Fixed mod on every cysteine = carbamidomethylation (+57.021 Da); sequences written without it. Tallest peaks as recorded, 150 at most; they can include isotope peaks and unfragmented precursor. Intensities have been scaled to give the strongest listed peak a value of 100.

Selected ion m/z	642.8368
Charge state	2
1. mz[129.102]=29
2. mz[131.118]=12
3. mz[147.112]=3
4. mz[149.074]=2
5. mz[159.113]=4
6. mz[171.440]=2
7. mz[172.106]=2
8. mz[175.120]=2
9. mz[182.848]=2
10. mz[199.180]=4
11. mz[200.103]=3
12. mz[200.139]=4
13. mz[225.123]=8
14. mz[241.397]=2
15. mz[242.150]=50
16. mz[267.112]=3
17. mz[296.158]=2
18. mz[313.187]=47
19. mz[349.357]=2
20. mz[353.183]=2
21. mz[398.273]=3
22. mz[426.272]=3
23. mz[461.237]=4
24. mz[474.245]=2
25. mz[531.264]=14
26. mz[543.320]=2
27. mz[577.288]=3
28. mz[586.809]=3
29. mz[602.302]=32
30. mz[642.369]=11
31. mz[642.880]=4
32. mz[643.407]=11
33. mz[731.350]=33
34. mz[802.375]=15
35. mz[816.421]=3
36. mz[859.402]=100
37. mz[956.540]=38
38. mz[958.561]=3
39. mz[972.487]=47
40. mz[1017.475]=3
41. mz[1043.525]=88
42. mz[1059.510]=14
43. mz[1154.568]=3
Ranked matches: {"LQALGAEAGGGGAGR": "very strong"}
Elemental formula: C52H89N19O19; Precursor mass error: +0.6 ppm; Share of listed intensity explained: 73%; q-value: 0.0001; Order not shown by the fragments: L1-Q2, G10-G14
Identified fragments: 175.120 (y1), 200.103 (int. QA), 225.123 (b2-NH3), 242.150 (b2), 296.158 (b3-NH3), 313.187 (b3), 426.272 (b4), 474.245 (y6), 531.264 (y7), 577.288 (y14-H2O 2+), 602.302 (y8), 731.350 (y9), 802.375 (y10), 859.402 (y11), 972.487 (y12), 1043.525 (y13), 1154.568 (y14-NH3)

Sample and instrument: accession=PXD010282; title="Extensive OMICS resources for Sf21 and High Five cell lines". The study covers Spodoptera frugiperda and Trichoplusia ni. Experimental condition: strain: High Five; material: cells; extract: tryptic peptides, high pH reversed-phase prefractionated; method: MaxQuant Andromeda peak list, HCD FTMS. Protease for the digest: trypsin. Note that fragments of known charge are reported as if singly charged.